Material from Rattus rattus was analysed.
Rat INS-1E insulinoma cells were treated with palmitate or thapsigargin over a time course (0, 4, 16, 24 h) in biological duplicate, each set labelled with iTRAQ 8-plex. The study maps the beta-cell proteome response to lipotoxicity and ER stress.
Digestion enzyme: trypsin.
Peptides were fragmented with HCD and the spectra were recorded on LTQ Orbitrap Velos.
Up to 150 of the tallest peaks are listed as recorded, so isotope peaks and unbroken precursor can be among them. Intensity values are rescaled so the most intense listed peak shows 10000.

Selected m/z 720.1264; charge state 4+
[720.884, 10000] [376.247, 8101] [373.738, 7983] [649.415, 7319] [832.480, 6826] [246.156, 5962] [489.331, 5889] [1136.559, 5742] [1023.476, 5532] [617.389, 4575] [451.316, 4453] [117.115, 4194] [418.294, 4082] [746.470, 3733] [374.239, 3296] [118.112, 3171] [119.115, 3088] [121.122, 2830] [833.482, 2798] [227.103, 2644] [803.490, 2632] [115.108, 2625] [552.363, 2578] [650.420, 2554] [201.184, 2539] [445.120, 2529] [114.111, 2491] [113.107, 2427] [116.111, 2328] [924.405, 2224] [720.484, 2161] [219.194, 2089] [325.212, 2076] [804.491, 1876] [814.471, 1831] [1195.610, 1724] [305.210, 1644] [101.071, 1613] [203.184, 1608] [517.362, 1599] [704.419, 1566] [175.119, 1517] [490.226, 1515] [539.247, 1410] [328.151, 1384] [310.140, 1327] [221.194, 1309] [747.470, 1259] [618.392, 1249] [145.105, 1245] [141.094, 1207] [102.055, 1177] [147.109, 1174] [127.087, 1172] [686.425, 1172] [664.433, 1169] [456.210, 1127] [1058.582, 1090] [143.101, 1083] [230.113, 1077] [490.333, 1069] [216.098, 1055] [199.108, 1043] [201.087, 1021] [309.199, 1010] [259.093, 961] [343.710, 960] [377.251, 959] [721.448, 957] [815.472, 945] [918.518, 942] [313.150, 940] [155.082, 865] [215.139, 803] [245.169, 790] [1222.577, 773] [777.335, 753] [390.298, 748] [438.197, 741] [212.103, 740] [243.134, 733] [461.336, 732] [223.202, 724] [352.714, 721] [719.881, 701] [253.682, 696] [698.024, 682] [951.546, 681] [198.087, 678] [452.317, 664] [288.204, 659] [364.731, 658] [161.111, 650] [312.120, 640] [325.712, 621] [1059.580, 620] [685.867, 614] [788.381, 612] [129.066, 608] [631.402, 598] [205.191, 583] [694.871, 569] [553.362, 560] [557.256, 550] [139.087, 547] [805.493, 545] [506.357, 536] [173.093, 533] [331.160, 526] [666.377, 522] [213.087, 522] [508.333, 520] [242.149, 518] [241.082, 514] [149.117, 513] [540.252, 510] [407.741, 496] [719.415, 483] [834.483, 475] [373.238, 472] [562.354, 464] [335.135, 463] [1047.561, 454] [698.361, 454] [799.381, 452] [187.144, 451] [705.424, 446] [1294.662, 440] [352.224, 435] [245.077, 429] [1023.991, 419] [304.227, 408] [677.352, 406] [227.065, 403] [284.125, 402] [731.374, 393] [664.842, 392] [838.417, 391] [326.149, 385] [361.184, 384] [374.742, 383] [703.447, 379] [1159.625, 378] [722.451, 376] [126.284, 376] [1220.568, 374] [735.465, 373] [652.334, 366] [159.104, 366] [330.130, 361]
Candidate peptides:
- (itraq8)-ALQSQPETQTLEEAEDGPPTK(itraq8) [high, 99%]
Chemical formula: C109[13C]14H201N31[15N]2O45; Precursor error: -3.5 ppm; Share of listed intensity explained: 60%; Bonds covered: 14 of 20; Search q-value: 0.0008; From protein: Target of EGR1 protein 1 (Toe1, A0A0G2JZE8); Neutral mass: 2876.476 Da; Residues the ladder does not order: P6-E7, Q9-A14
Ions assigned: {"451.316": "y1", "552.363": "y2", "649.415": "y3", "325.212": "y3++", "746.470": "y4", "373.738": "y4++", "803.490": "y5", "918.518": "y6", "1047.561": "y7", "376.247": "b1", "489.331": "b2", "617.389": "b3", "704.419": "b4", "832.480": "b5", "1058.582": "b7", "1159.625": "b8", "631.402": "y3-H2O", "364.731": "y4-H2O++", "814.471": "b5-H2O", "461.336": "a2", "804.491": "a5", "127.087": "int. GP-CO", "155.082": "int. GP", "173.093": "int. EA-CO", "187.144": "int. TL-CO", "198.087": "int. QS-H2O", "199.108": "int. PT", "201.087": "int. EA", "212.103": "int. TQ-H2O", "215.139": "int. TL", "216.098": "int. QS", "227.065": "int. ED-H2O", "227.103": "int. PE", "230.113": "int. TQ", "241.082": "int. EE-H2O", "242.149": "int. LQ", "243.134": "int. LE", "245.077": "int. ED", "259.093": "int. EE", "310.140": "int. PET-H2O", "312.120": "int. EEA-H2O", "313.150": "int. SQP", "328.151": "int. PET", "330.130": "int. EEA", "331.160": "int. TQT", "456.210": "int. QPET", "557.256": "int. PETQT", "101.071": "imm. Q", "102.055": "imm. E", "305.210": "whole tag", "113.107": "reporter", "114.111": "reporter", "115.108": "reporter", "116.111": "reporter", "117.115": "reporter", "118.112": "reporter", "119.115": "reporter", "121.122": "reporter", "325.712": "y3++ M+1", "374.239": "y4++ M+1", "374.742": "y4++ M+2", "377.251": "b1 M+1", "452.317": "y1 M+1", "490.333": "b2 M+1", "553.362": "y2 M+1", "618.392": "b3 M+1", "650.420": "y3 M+1", "705.424": "b4 M+1", "747.470": "y4 M+1", "805.493": "a5 M+1", "815.472": "b5-H2O M+1", "833.482": "b5 M+1", "834.483": "b5 M+2", "1059.580": "b7 M+1"}